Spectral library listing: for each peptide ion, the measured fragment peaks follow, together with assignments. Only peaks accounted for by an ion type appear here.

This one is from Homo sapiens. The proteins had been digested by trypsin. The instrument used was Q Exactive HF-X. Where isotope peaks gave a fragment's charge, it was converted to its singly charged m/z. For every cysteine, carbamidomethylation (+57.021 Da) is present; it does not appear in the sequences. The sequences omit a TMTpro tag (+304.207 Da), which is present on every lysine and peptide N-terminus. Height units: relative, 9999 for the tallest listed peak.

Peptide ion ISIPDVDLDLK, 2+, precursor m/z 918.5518
213.087  798 (internal PD)
305.214  3081 (whole tag)
312.155  498 (internal PDV)
390.304  3261 (a1+)
418.299  6537 (b1+)
427.183  1416 (internal PDVD)
451.320  4411 (y1+)
477.337  449 (a2+)
487.321  2229 (b2-H2O+)
505.331  9999 (b2+)
540.267  429 (internal PDVDL)
564.405  5644 (y2+)
590.421  2820 (a3+)
600.405  2641 (b3-H2O+)
618.416  5112 (b3+)
655.294  1723 (internal PDVDLD)
679.432  1899 (y3+)
792.516  2355 (y4+)
830.496  1814 (b5+)
907.544  1333 (y5+)
929.564  460 (b6+)
1006.612  1424 (y6+)
1044.592  1289 (b7+)
1200.682  432 (y8-H2O+)
1218.692  4899 (y8+)
1272.702  1261 (b9+)
1418.806  798 (y10+)
1836.099  1737 (p+)
How sure: 99%